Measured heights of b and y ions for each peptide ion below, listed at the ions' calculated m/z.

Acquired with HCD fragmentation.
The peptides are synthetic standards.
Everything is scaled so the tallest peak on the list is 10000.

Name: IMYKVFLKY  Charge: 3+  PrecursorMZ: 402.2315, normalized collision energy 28
182.081/3142 [y1] 245.132/969 [b2]
285.668/123 [y4²⁺] 310.176/4277 [y2]
399.250/2408 [y6²⁺] 408.195/80 [b3]
423.260/1404 [y3] 480.781/6431 [y7²⁺]
536.290/199 [b4] 546.302/10000 [y8²⁺]
570.329/2832 [y4] 635.359/221 [b5]
669.397/4644 [y5] 782.427/2380 [b6]
797.492/5117 [y6] 960.555/1833 [y7]

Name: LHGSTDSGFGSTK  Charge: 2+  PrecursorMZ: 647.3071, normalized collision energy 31
147.113/1124 [y1] 248.160/694 [y2]
251.150/8657 [b2] 308.172/954 [b3]
392.214/608 [y4] 539.282/353 [y5]
590.765/9966 [y12²⁺] 596.304/438 [y6]
611.278/360 [b6] 683.336/1426 [y7]
899.411/1080 [y9] 986.443/1316 [y10]
1043.464/10000 [y11]

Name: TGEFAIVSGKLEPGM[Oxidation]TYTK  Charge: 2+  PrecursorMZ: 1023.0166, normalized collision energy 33
147.113/983 [y1] 159.076/1506 [b2]
248.160/1724 [y2] 288.119/5923 [b3]
411.224/1486 [y3] 435.187/2554 [b4]
506.225/9976 [b5] 512.271/1215 [y4]
592.305/396 [y10²⁺] 619.309/4441 [b6]
659.307/385 [y5] 664.332/358 [y12²⁺]
713.866/668 [y13²⁺] 718.377/976 [b7]
770.408/772 [y14²⁺] 805.409/356 [b8]
805.927/325 [y15²⁺] 813.381/10000 [y7]
942.424/1550 [y8] 972.493/388 [y18²⁺]
990.525/374 [b10] 1055.508/2028 [y9]
1103.609/1161 [b11] 1183.603/618 [y10]
1232.652/2195 [b12] 1240.624/2302 [y11]
1327.656/4001 [y12] 1329.705/474 [b13]
1426.725/3552 [y13] 1539.809/1199 [y14]
1610.846/468 [y15]

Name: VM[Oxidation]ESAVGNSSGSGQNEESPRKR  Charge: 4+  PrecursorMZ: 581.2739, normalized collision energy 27
175.119/203 [y1] 247.111/548 [b2]
322.204/169 [y5²⁺] 376.154/335 [b3]
386.725/199 [y6²⁺] 429.885/368 [y11³⁺]
448.892/404 [y12³⁺] 477.903/813 [y13³⁺]
506.913/613 [y14³⁺] 508.268/501 [y8²⁺]
534.223/1597 [b5] 563.935/212 [y16³⁺]
600.808/2683 [y10²⁺] 633.291/1543 [b6]
644.324/2571 [y11²⁺] 672.834/10000 [y12²⁺]
690.313/878 [b7] 692.662/213 [y20³⁺]
716.350/5596 [y13²⁺] 759.866/2686 [y14²⁺]
804.356/755 [b8] 816.888/273 [y15²⁺]
845.399/508 [y16²⁺]

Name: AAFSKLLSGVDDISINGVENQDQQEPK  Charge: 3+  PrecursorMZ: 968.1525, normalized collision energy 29
143.081/517 [b2] 147.113/995 [y1]
244.166/10000 [y2] 290.150/785 [b3]
315.166/638 [y5²⁺] 373.208/1700 [y3]
377.182/999 [b4] 487.787/316 [b10²⁺]
501.267/1564 [y4] 505.277/1266 [b5]
602.814/788 [b12²⁺] 618.361/2534 [b6]
629.325/2139 [y5] 693.318/316 [y12²⁺]
702.872/1010 [b14²⁺] 731.445/4624 [b7]
744.352/3181 [y6] 818.477/1968 [b8]
844.946/1112 [b17²⁺] 872.411/1873 [y7]
875.499/929 [b9] 974.567/2205 [b10]
986.454/4551 [y8] 1089.594/1438 [b11]
1115.496/7671 [y9] 1204.621/4243 [b12]
1214.565/1339 [y10] 1271.586/3499 [y11]
1317.705/1287 [b13] 1385.629/4023 [y12]
1404.737/1005 [b14] 1498.713/550 [y13]
1517.821/397 [b15] 1585.745/915 [y14]

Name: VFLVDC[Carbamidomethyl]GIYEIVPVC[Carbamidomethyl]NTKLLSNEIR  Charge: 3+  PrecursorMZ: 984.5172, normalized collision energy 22
175.119/612 [y1] 247.144/8545 [b2]
288.203/593 [y2] 360.228/8560 [b3]
459.297/3281 [b4] 574.324/2009 [b5]
618.321/615 [y5] 674.356/602 [y11²⁺]
731.405/402 [y6] 734.354/1027 [b6]
772.417/10000 [y13²⁺] 791.376/1042 [b7]
821.951/3662 [y14²⁺] 878.493/2039 [y15²⁺]
904.460/3237 [b8] 943.014/2583 [y16²⁺]
1024.546/6484 [y17²⁺] 1067.523/873 [b9]
1081.088/635 [y18²⁺] 1109.599/2275 [y19²⁺]
1189.614/2213 [y20²⁺] 1196.566/605 [b10]
1247.127/5449 [y21²⁺] 1296.662/2312 [y22²⁺]
1309.650/695 [b11] 1353.204/599 [y23²⁺]
1408.718/665 [b12] 1543.826/942 [y13]

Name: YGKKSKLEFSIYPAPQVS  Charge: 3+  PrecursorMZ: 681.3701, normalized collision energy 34
106.050/1065 [y1] 205.118/3569 [y2]
349.187/728 [b3] 430.230/3608 [y4]
477.282/468 [b4] 501.267/334 [y5]
541.306/474 [b9²⁺] 584.822/2002 [b10²⁺]
598.320/287 [y6] 641.364/4485 [b11²⁺]
692.409/450 [b6] 722.895/9878 [b12²⁺]
771.422/2163 [b13²⁺] 805.493/685 [b7]
806.940/10000 [b14²⁺] 855.467/729 [b15²⁺]
919.496/1484 [b16²⁺] 934.536/849 [b8]
1081.604/589 [b9] 1168.636/631 [b10]
1281.720/1548 [b11] 1444.783/2642 [b12]
1612.873/447 [b14]

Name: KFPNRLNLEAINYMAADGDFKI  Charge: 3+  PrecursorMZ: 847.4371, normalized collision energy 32
132.102/943 [y1] 260.197/6544 [y2]
276.171/10000 [b2] 407.265/5695 [y3]
435.751/765 [b7²⁺] 556.814/3139 [b9²⁺]
579.314/5081 [y5] 592.333/8576 [b10²⁺]
648.875/3611 [b11²⁺] 694.341/2014 [y6]
705.896/6976 [b12²⁺] 765.378/4082 [y7]
787.428/2975 [b13²⁺] 836.415/6676 [y8]
870.494/938 [b7] 967.455/6102 [y9]
1112.621/1545 [b9] 1130.519/2516 [y10]
1133.070/6465 [y20²⁺] 1183.658/3198 [b10]
1244.562/2703 [y11] 1296.742/956 [b11]
1410.785/782 [b12]

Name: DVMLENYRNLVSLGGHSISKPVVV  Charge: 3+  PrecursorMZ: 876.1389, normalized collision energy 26
215.103/3596 [b2] 217.155/3955 [y2]
346.143/2678 [b3] 413.276/5303 [y4]
483.293/2345 [y9²⁺] 511.803/1570 [y10²⁺]
568.264/1346 [b9²⁺] 596.856/1639 [y12²⁺]
624.806/4480 [b10²⁺] 628.403/1758 [y6]
640.372/1584 [y13²⁺] 717.856/1339 [b12²⁺]
899.949/4512 [b16²⁺] 943.465/2258 [b17²⁺]
1000.007/3613 [b18²⁺] 1043.523/3892 [b19²⁺]
1079.621/2920 [y11] 1107.570/10000 [b20²⁺]
1205.631/3354 [b22²⁺]

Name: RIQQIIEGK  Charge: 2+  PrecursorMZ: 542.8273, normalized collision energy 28
147.113/1384 [y1] 204.134/7598 [y2]
263.658/371 [b4²⁺] 320.200/844 [b5²⁺]
333.177/3164 [y3] 376.742/445 [b6²⁺]
398.251/566 [b3] 446.261/1471 [y4]
526.310/1927 [b4] 559.345/311 [y5]
639.394/4331 [b5] 687.404/173 [y6]
752.478/5903 [b6] 815.462/151 [y7]
881.520/10000 [b7] 928.546/170 [y8]
938.542/2793 [b8]

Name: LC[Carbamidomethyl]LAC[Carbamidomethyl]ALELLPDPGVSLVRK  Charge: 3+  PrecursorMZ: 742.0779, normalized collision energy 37
147.113/78 [y1] 274.122/1902 [b2]
301.703/46 [y5²⁺] 303.214/143 [y2]
379.748/51 [y7²⁺] 387.206/565 [b3]
402.282/167 [y3] 428.274/1895 [y8²⁺]
458.243/384 [b4] 485.788/91 [y9²⁺]
515.366/183 [y4] 534.314/265 [y10²⁺]
590.856/79 [y11²⁺] 602.398/1022 [y5]
618.274/148 [b5] 689.311/895 [b6]
701.467/270 [y6] 758.488/770 [y7]
802.395/391 [b7] 803.980/34 [y15²⁺]
855.541/10000 [y8] 931.438/589 [b8]
970.568/332 [y9] 1044.522/154 [b9]
1067.621/2544 [y10] 1180.705/425 [y11]
1293.789/231 [y12] 1422.832/164 [y13]
1535.916/63 [y14]